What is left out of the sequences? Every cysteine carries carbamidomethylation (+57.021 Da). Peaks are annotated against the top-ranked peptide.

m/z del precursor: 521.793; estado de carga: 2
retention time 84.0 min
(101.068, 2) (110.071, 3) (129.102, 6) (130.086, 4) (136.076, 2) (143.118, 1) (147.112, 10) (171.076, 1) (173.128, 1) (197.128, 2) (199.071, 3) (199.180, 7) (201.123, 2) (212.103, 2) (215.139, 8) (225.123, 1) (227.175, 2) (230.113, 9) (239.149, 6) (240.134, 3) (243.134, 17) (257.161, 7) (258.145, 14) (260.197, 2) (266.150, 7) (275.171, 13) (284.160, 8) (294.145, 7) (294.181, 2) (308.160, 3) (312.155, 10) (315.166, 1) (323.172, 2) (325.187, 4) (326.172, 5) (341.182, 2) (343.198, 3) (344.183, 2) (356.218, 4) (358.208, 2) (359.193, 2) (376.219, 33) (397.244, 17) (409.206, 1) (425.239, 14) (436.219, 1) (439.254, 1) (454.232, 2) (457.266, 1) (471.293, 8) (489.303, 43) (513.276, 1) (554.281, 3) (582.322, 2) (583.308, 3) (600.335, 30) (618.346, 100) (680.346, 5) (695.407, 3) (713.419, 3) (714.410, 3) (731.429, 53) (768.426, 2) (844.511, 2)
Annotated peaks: 618.346 (y5); 731.429 (y6); 489.303 (y4); 376.219 (y3); 600.335 (y5-H2O); 243.134 (int IE); 397.244 (a4); 258.145 (y2-NH3); 425.239 (b4); 275.171 (y2); 147.112 (y1); 312.155 (b3); 230.113 (int TQ); 215.139 (int LT); 471.293 (y4-H2O); 284.160 (a3); 294.145 (b3-H2O); 199.180 (int II-CO); 257.161 (y2-H2O); 129.102 (y1-H2O); 326.172 (int ELT-H2O); 130.086 (y1-NH3); 356.218 (int IIE); 325.187 (int LTQ-H2O); 713.419 (y6-H2O); 554.281 (b5); 343.198 (int LTQ); 714.410 (y6-NH3); 199.071 (b2); 358.208 (y3-H2O); 227.175 (int II); 197.128 (int LT-H2O); 344.183 (int ELT); 844.511 (y7); 359.193 (y3-NH3); 201.123 (int SI); 212.103 (int TQ-H2O); 173.128 (int SI-CO); 457.266 (y8-H2O 2+); 513.276 (parent-NH3 2+); 225.123 (int IE-H2O); 171.076 (a2)
Proposed peptide: (-17.03)-QSIIELTQK - 99%
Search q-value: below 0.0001
Protein: Dynein regulatory complex subunit 4 (g.20237, A0A1B6FRT5)
Protein positions: 122-130
Neutral mass: 1041.571 Da

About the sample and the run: Sample conditions: organism: Cuerna striata; material: spermatostyles (pooled from several males); extract: SDS-PAGE gel slice, in-gel tryptic digest; fraction: gel slice 3. Cleavage enzyme: trypsin. The instrument was Orbitrap Fusion Lumos.